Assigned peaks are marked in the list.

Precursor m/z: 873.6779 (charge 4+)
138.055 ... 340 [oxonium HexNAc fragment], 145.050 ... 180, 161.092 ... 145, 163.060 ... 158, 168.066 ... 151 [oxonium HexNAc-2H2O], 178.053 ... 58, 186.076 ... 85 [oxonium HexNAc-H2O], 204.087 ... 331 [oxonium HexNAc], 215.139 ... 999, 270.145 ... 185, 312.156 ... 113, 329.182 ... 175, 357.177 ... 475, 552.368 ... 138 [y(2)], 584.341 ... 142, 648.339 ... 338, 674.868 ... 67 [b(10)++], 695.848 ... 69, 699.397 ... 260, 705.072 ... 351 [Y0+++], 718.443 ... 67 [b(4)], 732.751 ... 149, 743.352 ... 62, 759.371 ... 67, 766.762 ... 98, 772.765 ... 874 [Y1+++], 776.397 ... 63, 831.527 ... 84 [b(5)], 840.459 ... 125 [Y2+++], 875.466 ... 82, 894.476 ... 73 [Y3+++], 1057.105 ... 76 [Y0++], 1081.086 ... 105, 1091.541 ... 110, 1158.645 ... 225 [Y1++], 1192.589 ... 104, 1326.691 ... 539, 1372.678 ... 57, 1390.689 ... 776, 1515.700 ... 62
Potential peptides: {"[TMTpro]-VSQVLHEGGHN[Glycan:HexNAc2Hex6]VTK[TMTpro]": "90%"}
Mods: a TMTpro tag on the N-terminus, an N-glycan of composition HexNAc2Hex6 on N11 and a TMTpro tag on K14
Calculated monoisotopic mass: 3490.6694 Da
Error: +3.8 ppm
Share of listed intensity explained: 35%
Neutral mass: 3490.682 Da

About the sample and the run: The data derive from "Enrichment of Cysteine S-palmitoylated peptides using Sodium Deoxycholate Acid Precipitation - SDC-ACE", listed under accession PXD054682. Species in the dataset: Acyrthosiphon pisum and Mus musculus. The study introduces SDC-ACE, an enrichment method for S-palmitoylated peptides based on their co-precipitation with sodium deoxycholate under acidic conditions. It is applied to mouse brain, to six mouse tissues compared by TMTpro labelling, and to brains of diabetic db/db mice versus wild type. The digest was prepared with trypsin. How were the ions fragmented? By HCD.